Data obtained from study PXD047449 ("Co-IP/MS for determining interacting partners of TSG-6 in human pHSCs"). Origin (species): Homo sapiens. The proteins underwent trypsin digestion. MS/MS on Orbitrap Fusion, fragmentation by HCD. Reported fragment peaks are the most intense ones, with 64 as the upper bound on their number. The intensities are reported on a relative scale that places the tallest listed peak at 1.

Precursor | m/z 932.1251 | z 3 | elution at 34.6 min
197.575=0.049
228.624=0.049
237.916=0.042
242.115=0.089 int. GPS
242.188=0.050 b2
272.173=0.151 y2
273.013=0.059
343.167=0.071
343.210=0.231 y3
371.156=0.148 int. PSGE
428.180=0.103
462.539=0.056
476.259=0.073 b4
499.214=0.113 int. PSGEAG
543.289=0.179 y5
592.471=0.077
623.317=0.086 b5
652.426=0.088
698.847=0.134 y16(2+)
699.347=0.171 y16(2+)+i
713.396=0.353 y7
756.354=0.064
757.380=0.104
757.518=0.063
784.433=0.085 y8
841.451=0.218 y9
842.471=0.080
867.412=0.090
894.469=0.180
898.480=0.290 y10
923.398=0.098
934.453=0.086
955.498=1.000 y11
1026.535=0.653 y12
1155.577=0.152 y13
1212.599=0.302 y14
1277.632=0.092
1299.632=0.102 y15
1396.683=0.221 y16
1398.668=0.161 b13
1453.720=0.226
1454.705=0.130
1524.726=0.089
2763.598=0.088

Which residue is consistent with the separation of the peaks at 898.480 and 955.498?
The separation is 57.018, consistent with glycine (G) at residue mass 57.021.

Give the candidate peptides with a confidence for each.
1) IKSM[+15.9949]FLQM[+15.9949]GTTAGPSGEAGGGAGLAEAPR (0.99)

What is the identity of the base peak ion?
m/z 955.498 corresponds to y11, i.e. the last 11 residues (GGGAGLAEAPR), charge 1+.

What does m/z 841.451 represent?
The peak at m/z 841.451 comes from y9, that is, the last 9 residues (GAGLAEAPR), charge 1+.

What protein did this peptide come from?
Neurabin-2 (PPP1R9B, Q96SB3), residues 57 to 85.